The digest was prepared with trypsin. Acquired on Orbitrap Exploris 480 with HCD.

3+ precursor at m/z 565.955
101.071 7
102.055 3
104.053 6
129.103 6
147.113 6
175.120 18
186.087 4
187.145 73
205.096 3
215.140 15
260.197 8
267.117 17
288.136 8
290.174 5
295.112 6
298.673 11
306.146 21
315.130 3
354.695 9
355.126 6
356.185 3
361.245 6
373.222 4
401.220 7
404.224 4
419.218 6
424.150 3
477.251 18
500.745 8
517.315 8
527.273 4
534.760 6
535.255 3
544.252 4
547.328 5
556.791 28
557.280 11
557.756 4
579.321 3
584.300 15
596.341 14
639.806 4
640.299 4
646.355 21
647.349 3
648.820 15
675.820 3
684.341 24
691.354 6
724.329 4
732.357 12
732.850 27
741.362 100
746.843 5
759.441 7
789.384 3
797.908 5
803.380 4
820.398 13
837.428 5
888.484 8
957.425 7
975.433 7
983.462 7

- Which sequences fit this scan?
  {"TLNAEVDLEDHQRR": "high, 99%"}

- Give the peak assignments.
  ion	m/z
Imm-Q	101.071
Imm-E	102.055
y1	175.120
internal NA	186.087
a2	187.145
b2	215.140
y4^2	298.673
internal NAE	315.130
y5^2	356.185
y7^2	477.251
y8^2	534.760
y9^2	584.300
y4	596.341
y10^2	648.820
y11-NH3^2	675.820
y11^2	684.341
y12-H2O^2	732.357
y12-NH3^2	732.850
y12^2	741.362
y13-NH3^2	789.384
y13^2	797.908
Likely interfering peptide: QNEIEIQTR (2+, m/z 565.80): y3 404.224, y4 517.315, y5 646.355, y6 759.441, y7 888.484